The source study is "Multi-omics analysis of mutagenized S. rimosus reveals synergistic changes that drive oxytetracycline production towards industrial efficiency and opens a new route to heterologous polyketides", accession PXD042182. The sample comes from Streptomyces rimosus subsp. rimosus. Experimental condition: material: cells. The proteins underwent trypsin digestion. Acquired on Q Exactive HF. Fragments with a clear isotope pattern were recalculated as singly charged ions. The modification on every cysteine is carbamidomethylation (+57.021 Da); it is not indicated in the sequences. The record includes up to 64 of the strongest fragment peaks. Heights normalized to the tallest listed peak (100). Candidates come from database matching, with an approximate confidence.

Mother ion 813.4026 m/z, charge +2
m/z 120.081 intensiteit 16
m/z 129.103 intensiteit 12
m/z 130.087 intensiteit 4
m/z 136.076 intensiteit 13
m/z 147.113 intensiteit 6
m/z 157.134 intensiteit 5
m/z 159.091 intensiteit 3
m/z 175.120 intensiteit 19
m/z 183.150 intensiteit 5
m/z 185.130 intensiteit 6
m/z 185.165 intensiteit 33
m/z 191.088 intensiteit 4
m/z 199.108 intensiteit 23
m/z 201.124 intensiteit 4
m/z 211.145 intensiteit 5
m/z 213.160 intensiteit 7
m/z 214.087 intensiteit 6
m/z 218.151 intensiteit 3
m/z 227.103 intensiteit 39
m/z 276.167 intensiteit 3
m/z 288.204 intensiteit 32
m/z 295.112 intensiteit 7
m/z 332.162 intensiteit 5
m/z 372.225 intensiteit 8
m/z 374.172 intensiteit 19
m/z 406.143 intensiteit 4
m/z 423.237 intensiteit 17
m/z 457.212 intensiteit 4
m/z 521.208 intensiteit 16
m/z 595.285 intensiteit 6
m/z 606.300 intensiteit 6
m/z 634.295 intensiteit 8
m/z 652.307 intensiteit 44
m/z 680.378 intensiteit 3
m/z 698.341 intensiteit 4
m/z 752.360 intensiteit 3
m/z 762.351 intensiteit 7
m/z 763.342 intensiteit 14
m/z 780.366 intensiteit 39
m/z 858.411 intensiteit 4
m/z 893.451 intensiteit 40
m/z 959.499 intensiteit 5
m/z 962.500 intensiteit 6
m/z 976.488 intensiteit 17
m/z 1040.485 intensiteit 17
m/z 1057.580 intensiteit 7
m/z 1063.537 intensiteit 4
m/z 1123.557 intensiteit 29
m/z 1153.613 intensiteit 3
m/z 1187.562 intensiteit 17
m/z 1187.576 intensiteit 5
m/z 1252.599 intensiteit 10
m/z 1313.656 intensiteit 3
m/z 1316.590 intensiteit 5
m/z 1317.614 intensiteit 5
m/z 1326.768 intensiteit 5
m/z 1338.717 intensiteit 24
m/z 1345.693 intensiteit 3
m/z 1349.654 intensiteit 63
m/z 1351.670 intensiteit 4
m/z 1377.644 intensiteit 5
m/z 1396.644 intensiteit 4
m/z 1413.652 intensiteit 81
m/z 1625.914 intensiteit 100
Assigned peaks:
- 175.12: y1
- 276.17: y2
- 423.24: y3
- 595.29: y5
- 652.31: y6
- 780.37: y7
- 893.45: y8
- 1040.49: y9
- 1187.56: y10
- 1316.59: y11
- 1413.65: y12
- 213.16: b2
- 634.30: y6-18
- 762.35: y7-18
- 763.34: y7-17
- 976.49: y9-64
- 1123.56: y10-64
- 1252.60: y11-64
- 1349.65: y12-64
- 185.17: a2
- 183.15: internal-IP-28
- 199.11: internal-PE-28
- 211.15: internal-IP
- 227.10: internal-PE
- 295.11: internal-FM(ox)
- 374.17: internal-PEF
- 521.21: internal-PEFM(ox)
- 120.08: immonium F
Best candidate: VIPEFM(ox)LQGGDFTR
Probability: 99%
Alternative assignments: none in contention
Formula: C73H112N18O22S
Theoretical neutral mass: 1624.7919 Da
Explained intensity: 65%
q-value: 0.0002
Source protein: Peptidyl-prolyl cis-trans isomerase (ppiA, A0ABY3Z806)
Location: 55-68
Precursor neutral mass: 1624.791 Da
Residues the ladder does not order: V1-I2, G10-D11